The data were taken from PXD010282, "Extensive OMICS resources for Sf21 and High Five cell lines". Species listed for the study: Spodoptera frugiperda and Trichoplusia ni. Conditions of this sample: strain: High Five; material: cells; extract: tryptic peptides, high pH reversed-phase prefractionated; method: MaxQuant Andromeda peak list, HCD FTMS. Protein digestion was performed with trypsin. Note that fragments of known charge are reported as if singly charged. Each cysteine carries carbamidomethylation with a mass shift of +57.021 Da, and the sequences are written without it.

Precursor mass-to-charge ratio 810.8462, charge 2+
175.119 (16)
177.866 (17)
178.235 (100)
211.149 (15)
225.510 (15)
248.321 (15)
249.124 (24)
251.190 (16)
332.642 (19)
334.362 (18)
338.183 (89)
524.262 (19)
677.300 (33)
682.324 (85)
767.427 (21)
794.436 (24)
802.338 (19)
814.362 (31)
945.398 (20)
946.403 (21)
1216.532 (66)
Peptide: EFQGDVMHSHDYR
Reliability: 0.99
Next best: none
Modified residues: none
Formula: C69H97N21O23S
Monoisotopic mass: 1619.6787 Da
Share of listed intensity explained: 47%
Bonds covered: 6 of 12
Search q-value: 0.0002
Protein: Flavin-containing monooxygenase (LOC113494838, A0A7E5VLR0)
Residues whose order the peaks leave open: E1-Q3, G4-V6, S9-D11
Peaks accounted for:
y2 338.183
y10 1216.532
y5 677.300
y6 814.362
a2 249.124
y7+i 946.403
y7 945.398
p-NH3²⁺ 802.338
y1 175.119